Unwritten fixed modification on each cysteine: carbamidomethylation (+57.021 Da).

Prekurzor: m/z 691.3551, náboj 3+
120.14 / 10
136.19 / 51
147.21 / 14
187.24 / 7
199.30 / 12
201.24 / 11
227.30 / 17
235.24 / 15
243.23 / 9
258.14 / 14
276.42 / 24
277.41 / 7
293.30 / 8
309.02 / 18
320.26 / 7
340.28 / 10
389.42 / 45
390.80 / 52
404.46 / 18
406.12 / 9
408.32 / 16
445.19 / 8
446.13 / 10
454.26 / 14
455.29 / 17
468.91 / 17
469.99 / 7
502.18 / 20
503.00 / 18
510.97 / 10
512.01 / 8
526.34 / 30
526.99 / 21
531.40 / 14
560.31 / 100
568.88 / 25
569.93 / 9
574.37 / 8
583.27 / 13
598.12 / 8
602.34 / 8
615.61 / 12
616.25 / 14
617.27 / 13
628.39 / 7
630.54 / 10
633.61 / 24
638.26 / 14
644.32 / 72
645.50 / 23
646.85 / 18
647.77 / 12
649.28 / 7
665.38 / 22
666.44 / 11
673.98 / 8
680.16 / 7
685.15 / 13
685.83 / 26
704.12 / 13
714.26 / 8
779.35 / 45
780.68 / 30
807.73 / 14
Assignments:
m/z 136.19: Y immonium
m/z 147.21: y1
m/z 258.14: y2-18
m/z 320.26: b2
m/z 389.42: y3
m/z 404.46: b7^2+
m/z 468.91: b8^2+
m/z 502.18: y4
m/z 510.97: y8^2+
m/z 526.34: b9^2+
m/z 531.40: b5
m/z 644.32: b6
m/z 645.50: b6 13C
m/z 646.85: b11^2+
m/z 665.38: y5
m/z 666.44: y5 13C
m/z 685.15: p-18^3+
m/z 704.12: b12^2+
m/z 714.26: y11^2+
m/z 779.35: y6
Proposed sequence: YRGPGIYEDLQNYILEK picked at isotope +1 - 90%
PTMs: none
Calculated mass: 2070.0422 Da
Matched intensity: 40%
Residues whose order the peaks leave open: Y1-R2, G3-G5, L10-Q11, L15-E16

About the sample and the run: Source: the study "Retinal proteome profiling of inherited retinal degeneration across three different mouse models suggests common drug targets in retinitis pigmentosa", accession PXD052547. In terms of species, the sample is from Mus musculus. Sample details: material: retina; genotype: RhoP23H/WT heterozygous; health: retinitis pigmentosa model (autosomal dominant). Cleaved with trypsin. Tandem mass spectra were obtained on Orbitrap Fusion Lumos by means of HCD fragmentation. Fragments were measured at unit resolution, so match them within 0.5 m/z.